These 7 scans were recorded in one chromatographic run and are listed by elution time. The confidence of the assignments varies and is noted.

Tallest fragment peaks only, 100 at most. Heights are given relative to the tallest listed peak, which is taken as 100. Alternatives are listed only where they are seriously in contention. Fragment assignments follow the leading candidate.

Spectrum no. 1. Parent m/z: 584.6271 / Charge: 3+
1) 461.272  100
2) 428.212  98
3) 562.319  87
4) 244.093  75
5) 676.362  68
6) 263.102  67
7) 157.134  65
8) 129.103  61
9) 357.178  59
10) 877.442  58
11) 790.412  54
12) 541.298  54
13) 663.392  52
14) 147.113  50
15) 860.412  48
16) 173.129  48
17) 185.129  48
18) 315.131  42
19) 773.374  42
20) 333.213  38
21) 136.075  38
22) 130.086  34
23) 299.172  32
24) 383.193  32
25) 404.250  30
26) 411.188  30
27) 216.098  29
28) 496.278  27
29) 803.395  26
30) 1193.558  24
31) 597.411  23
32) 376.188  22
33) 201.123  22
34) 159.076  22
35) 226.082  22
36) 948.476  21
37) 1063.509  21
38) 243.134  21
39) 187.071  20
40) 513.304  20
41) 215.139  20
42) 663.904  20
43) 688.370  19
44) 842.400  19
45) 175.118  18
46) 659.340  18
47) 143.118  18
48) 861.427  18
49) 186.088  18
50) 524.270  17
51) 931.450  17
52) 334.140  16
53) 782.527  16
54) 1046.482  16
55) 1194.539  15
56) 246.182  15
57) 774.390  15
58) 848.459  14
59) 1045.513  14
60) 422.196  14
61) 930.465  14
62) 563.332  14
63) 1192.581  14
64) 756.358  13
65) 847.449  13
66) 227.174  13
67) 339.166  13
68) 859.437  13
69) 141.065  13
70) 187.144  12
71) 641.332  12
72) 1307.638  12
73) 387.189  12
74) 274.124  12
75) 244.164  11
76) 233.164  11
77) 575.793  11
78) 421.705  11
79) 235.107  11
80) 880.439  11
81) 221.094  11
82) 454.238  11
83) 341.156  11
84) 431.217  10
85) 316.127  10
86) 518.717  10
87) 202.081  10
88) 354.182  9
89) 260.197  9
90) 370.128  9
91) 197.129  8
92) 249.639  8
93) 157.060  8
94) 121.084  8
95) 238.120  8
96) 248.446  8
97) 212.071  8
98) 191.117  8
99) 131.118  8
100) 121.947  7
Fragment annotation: 147.113 (y1 +K), 246.182 (y2 +V), 333.213 (y3 +S), 404.250 (y4 +A), 461.272 (y5 +G), 562.319 (y6 +T), 676.362 (y7 +N), 790.412 (y8 +N), 877.442 (y9 +S), 948.476 (y10 +A), 1063.509 (y11 +D), 185.129 (b2 +LA), 299.172 (b3 +N), 428.212 (b4 +E), 541.298 (b5 +I), 688.370 (b6 +F), 803.395 (b7 +D), 129.103 (y1-H2O), 130.086 (y1-NH3), 659.340 (y7-NH3), 773.374 (y8-NH3), 387.189 (y8-NH3^2), 860.412 (y9-NH3), 930.465 (y10-H2O), 931.450 (y10-NH3), 1046.482 (y11-NH3), 411.188 (b4-NH3), 524.270 (b5-NH3), 157.134 (a2), 513.304 (a5), 141.065 (int. AS-H2O), 159.076 (int. AS), 186.088 (int. AN), 187.071 (int. DA), 202.081 (int. SN), 215.139 (int. EI-CO), 216.098 (int. NT), 226.082 (int. NE-H2O), 235.107 (int. FD-CO), 243.134 (int. EI), 244.093 (int. NE), 263.102 (int. FD), 315.131 (int. ANE), 316.127 (int. SNN), 334.140 (int. FDA), 339.166 (int. NEI-H2O), 357.178 (int. NEI), 376.188 (int. IFD)
Likeliest peptide: LANEIFDASNNTGASVK selected as M+1
Certainty: 99%
Alternative assignments: none close
Share of listed intensity explained: 68%

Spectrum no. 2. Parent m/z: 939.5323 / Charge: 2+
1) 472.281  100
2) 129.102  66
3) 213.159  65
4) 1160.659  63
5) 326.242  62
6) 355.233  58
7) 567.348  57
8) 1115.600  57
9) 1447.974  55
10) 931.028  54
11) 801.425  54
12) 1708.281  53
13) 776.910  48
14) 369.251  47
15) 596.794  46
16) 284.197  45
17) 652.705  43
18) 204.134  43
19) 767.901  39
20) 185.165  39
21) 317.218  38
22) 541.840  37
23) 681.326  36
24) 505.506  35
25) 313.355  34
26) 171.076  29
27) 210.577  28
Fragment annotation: 204.134 (y2 +GK), 317.218 (y3 +I), 801.425 (y7), 1115.600 (y10 +VSQ), 213.159 (b2 +LV), 326.242 (b3 +I), 129.102 (y1-H2O), 185.165 (a2), 284.197 (int. ILG), 355.233 (int. ILGA)
Likeliest peptide: LVILGAGHVSQPVC(cam)QIGK selected as M+2
Certainty: 90%
Alternative assignments: none close
Share of listed intensity explained: 40%

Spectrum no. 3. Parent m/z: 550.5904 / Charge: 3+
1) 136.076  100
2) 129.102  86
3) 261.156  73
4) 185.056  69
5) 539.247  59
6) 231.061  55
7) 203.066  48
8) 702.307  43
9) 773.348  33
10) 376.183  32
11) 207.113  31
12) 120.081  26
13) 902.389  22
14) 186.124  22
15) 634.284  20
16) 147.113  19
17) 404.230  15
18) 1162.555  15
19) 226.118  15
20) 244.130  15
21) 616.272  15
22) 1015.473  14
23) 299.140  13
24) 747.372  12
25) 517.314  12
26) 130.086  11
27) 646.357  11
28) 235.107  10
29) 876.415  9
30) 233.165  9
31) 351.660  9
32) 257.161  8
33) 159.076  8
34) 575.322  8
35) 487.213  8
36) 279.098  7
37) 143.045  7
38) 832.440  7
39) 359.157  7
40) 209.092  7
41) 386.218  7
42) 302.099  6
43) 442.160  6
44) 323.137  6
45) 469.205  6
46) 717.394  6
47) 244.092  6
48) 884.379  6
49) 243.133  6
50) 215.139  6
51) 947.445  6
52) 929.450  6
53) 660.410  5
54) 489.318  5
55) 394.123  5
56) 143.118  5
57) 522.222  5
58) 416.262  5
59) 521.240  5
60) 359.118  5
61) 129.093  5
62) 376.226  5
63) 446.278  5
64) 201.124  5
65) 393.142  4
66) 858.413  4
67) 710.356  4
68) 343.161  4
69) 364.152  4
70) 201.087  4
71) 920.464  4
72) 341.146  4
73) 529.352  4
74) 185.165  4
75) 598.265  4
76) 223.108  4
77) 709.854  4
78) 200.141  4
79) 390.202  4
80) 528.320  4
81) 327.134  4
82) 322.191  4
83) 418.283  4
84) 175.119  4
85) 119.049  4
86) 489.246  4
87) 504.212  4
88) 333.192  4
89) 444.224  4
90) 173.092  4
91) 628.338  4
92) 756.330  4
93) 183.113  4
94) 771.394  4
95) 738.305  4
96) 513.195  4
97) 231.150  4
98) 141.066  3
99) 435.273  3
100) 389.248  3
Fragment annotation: 147.113 (y1 +K), 261.156 (y2 +N), 376.183 (y3 +D), 539.247 (y4 +Y), 702.307 (y5 +Y), 351.660 (y5^2), 773.348 (y6 +A), 902.389 (y7 +E), 1015.473 (y8 +L), 1162.555 (y9 +F), 709.854 (y12^2 +AGK), 231.061 (b2 +DD), 302.099 (b3 +A), 359.118 (b4 +G), 487.213 (b5 +K), 634.284 (b6 +F), 747.372 (b7 +L), 876.415 (b8 +E), 947.445 (b9 +A), 129.102 (y1-H2O), 130.086 (y1-NH3), 244.130 (y2-NH3), 359.157 (y3-NH3), 521.240 (y4-H2O), 522.222 (y4-NH3), 756.330 (y6-NH3), 884.379 (y7-H2O), 469.205 (b5-H2O), 235.107 (b5-H2O^2), 616.272 (b6-H2O), 929.450 (b9-H2O), 203.066 (a2), 173.092 (int. EA-CO), 186.124 (int. GK), 201.087 (int. EA), 215.139 (int. LE-CO), 243.133 (int. LE), 244.092 (int. DAG), 257.161 (int. AGK), 279.098 (int. YD), 299.140 (int. YY-CO), 327.134 (int. YY), 333.192 (int. GKF), 364.152 (int. EAY), 390.202 (int. FLE), 393.142 (int. YDN), 404.230 (int. AGKF), 442.160 (int. YYD), 446.278 (int. GKFL), 120.081 (F immonium), 136.076 (Y immonium), 710.356 (y12^2 13C)
Likeliest peptide: DDAGKFLEAYYDNK selected as M+1
Certainty: 99%
Alternative assignments: none close
Share of listed intensity explained: 73%

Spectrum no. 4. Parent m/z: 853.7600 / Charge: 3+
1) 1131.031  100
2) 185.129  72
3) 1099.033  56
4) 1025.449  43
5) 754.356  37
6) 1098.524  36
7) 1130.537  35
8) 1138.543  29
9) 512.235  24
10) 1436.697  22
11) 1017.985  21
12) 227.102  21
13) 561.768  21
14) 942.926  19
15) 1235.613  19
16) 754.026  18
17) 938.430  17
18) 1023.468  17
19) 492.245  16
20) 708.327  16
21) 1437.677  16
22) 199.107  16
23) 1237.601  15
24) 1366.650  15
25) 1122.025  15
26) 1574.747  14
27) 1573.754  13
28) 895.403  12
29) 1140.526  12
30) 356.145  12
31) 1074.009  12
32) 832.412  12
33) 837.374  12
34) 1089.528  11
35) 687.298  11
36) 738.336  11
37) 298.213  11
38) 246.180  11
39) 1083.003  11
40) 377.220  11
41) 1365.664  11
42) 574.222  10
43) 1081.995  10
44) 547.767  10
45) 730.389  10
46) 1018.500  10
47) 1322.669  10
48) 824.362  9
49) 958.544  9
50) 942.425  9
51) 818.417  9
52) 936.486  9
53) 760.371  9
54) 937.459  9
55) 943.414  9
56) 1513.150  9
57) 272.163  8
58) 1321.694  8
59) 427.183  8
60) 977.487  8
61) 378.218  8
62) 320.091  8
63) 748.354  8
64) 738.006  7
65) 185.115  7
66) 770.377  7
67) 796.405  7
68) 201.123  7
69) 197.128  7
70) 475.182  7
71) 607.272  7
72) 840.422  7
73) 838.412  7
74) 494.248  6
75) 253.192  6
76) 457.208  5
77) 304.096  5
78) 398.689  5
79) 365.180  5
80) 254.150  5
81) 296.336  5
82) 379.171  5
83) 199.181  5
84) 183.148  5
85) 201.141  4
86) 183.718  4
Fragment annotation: 246.180 (y2 +VK), 377.220 (y3 +M), 492.245 (y4 +D), 607.272 (y5 +D), 708.327 (y6 +T), 837.374 (y7 +E), 938.430 (y8 +T), 1025.449 (y9 +S), 1138.543 (y10 +L), 1237.601 (y11 +V), 1365.664 (y12 +Q), 1436.697 (y13 +A), 1573.754 (y14 +H), 1081.995 (y19^2), 1130.537 (y20^2 +P), 754.026 (y20^3), 185.129 (b2 +AL), 298.213 (b3 +I), 1098.524 (y20-CH4SO^2), 1122.025 (y20-NH3^2), 356.145 (int. PEE), 427.183 (int. PEEA), 574.222 (int. PEEAM(ox)), 754.356 (y20^3 13C), 1099.033 (y20-CH4SO^2 13C), 1131.031 (y20^2 13C), 1574.747 (y14 13C)
Likeliest peptide: ALIPEEAM(ox)LHAQVLSTETDDMVK selected as M+2
Certainty: 75%
Alternative assignments: ALIP(ox)EEAMLHAQVLSTETDDMVK selected as M+2, 20%
Same sequence; the site is what is uncertain.

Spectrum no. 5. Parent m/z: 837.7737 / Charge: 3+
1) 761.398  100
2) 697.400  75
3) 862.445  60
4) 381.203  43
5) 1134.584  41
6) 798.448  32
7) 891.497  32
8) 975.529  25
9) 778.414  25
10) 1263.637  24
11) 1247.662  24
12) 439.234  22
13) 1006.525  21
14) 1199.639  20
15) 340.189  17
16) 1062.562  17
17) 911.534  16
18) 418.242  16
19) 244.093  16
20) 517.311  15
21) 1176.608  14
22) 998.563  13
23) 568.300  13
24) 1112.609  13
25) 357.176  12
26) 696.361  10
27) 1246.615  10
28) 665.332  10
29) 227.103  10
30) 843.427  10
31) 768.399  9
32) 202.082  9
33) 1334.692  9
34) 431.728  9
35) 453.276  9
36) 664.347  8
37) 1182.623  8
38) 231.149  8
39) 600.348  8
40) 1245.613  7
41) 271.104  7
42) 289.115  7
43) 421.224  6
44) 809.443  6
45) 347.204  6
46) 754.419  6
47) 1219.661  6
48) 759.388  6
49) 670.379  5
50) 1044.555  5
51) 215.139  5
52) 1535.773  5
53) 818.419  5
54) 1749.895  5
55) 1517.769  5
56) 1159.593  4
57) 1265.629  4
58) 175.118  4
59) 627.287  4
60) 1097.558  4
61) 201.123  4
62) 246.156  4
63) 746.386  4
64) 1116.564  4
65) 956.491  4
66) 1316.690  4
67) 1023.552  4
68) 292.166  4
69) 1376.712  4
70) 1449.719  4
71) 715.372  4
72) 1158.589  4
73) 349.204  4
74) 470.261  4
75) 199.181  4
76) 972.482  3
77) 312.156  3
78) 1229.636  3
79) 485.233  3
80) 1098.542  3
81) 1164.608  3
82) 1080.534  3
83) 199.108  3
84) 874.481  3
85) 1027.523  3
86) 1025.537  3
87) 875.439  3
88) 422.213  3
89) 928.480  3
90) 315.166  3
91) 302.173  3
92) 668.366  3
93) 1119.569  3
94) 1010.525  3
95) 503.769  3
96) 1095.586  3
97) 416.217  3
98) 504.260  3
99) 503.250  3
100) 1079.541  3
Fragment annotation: 175.118 (y1 +R), 246.156 (y2 +A), 347.204 (y3 +T), 418.242 (y4 +A), 517.311 (y5 +V), 664.347 (y6 +M(ox)), 761.398 (y7 +P), 381.203 (y7^2), 862.445 (y8 +T), 431.728 (y8^2), 975.529 (y9 +L), 1062.562 (y10 +S), 1176.608 (y11 +N), 1263.637 (y12 +S), 1376.712 (y13 +I), 292.166 (b2 +KY), 439.234 (b3 +F), 665.332 (b5 +PE), 778.414 (b6 +L), 891.497 (b7 +I), 1006.525 (b8 +D), 503.769 (b8^2), 1134.584 (b9 +Q), 1247.662 (b10 +I), 1334.692 (b11 +S), 1535.773 (b13 +NS), 768.399 (b13^2), 1749.895 (b15 +LT), 600.348 (y6-CH4SO), 697.400 (y7-CH4SO), 349.204 (y7-CH4SO^2), 798.448 (y8-CH4SO), 911.534 (y9-CH4SO), 998.563 (y10-CH4SO), 1044.555 (y10-H2O), 1112.609 (y11-CH4SO), 1158.589 (y11-H2O), 1199.639 (y12-CH4SO), 1245.613 (y12-H2O), 1246.615 (y12-NH3), 1027.523 (y19-H2O^2), 421.224 (b3-H2O), 422.213 (b3-NH3), 874.481 (b7-NH3), 1116.564 (b9-H2O), 1316.690 (b11-H2O), 1517.769 (b13-H2O), 759.388 (b13-H2O^2), 199.108 (int. TP), 201.123 (int. IS), 202.082 (int. SN), 215.139 (int. LT), 227.103 (int. PE), 244.093 (int. DQ), 271.104 (int. SNS-H2O), 289.115 (int. SNS), 302.173 (int. SLT), 315.166 (int. ISN), 340.189 (int. PEL), 357.176 (int. IDQ), 416.217 (int. NSLT), 470.261 (int. LIDQ), 568.300 (int. PELID), 696.361 (int. PELIDQ), 1159.593 (y11-H2O 13C)
Likeliest peptide: KYFPELIDQISNSLTPM(ox)VATAR selected as M+1
Certainty: 99%
Alternative assignments: none close
Share of listed intensity explained: 86%

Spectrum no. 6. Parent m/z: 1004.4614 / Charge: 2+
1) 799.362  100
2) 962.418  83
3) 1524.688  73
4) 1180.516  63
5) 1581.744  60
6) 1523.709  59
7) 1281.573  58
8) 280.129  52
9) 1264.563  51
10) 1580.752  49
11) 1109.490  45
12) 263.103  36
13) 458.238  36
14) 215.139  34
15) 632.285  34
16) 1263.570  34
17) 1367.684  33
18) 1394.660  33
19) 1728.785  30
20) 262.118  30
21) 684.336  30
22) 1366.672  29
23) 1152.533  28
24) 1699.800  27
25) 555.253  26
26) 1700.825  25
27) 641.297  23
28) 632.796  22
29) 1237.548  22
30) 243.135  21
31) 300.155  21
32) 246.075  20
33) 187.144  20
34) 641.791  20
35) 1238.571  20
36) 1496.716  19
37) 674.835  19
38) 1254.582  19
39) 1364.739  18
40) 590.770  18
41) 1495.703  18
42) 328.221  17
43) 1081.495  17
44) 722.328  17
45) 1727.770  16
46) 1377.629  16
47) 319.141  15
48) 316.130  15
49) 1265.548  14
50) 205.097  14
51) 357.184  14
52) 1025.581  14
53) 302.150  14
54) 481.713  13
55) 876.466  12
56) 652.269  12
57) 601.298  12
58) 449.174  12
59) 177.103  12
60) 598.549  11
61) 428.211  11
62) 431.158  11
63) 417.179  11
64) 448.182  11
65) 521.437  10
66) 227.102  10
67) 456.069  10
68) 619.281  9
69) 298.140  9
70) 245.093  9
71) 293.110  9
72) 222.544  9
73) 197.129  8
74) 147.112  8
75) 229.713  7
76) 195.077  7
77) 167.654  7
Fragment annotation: 280.129 (y2 +NF), 357.184 (b3 +RAE), 458.238 (b4 +T), 684.336 (b6 +PE), 799.362 (b7 +D), 962.418 (b8 +Y), 481.713 (b8^2), 1109.490 (b9 +F), 555.253 (b9^2), 1180.516 (b10 +A), 590.770 (b10^2), 1281.573 (b11 +T), 641.297 (b11^2), 1394.660 (b12 +I), 1523.709 (b13 +E), 1580.752 (b14 +G), 1727.770 (b15 +F), 262.118 (y2-H2O), 263.103 (y2-NH3), 1263.570 (b11-H2O), 1264.563 (b11-NH3), 632.285 (b11-H2O^2), 1377.629 (b12-NH3), 1081.495 (a9), 1152.533 (a10), 1366.672 (a12), 1495.703 (a13), 1699.800 (a15), 177.103 (int. GF-CO), 187.144 (int. TI-CO), 197.129 (int. TI-H2O), 205.097 (int. GF), 215.139 (int. TI), 227.102 (int. PE), 243.135 (int. IE), 300.155 (int. IEG), 319.141 (int. GFN), 448.182 (int. EGFN), 1367.684 (a12 13C), 1496.716 (a13 13C), 1581.744 (b14 13C), 1728.785 (b15 13C)
Likeliest peptide: RAETPEDYFATIEGFNF selected as M+1
Certainty: 99%
Alternative assignments: none close
Share of listed intensity explained: 72%

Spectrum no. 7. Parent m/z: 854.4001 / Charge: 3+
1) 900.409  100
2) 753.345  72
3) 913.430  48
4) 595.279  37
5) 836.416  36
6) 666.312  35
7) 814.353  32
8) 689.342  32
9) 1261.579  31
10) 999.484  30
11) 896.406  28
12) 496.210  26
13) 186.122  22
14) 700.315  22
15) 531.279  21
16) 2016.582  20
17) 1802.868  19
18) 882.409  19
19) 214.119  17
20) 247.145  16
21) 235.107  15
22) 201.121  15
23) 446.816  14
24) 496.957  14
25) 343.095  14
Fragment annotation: 496.210 (y4), 595.279 (y5 +V), 666.312 (y6 +A), 753.345 (y7 +S), 900.409 (y8 +F), 999.484 (y9 +V), 1261.579 (y11 +DF), 214.119 (b2 +NV), 814.353 (b7), 913.430 (b8 +V), 531.279 (y5-CH4SO), 836.416 (y8-CH4SO), 882.409 (y8-H2O), 896.406 (b8-NH3), 186.122 (a2), 235.107 (int. FS), 247.145 (int. FV)
Likeliest peptide: NVNEVEEVASEVDFVFSAVDM(ox)SK selected as M+1
Certainty: 90%
Alternative assignments: none close
Share of listed intensity explained: 80%

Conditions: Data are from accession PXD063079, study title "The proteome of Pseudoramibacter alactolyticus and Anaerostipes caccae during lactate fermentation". Species listed for the study: Anaerostipes caccae and Pseudoramibacter alactolyticus. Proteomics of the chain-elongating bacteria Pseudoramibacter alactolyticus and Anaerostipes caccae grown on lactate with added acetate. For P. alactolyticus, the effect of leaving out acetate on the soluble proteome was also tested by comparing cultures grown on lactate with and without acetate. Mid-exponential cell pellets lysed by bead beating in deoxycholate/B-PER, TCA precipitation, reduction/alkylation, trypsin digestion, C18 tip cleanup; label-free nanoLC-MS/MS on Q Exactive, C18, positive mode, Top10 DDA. The sample: material: cells; time: mid-exponential phase. Proteolysis: trypsin. Fragmentation was carried out by HCD, with Q Exactive as the instrument.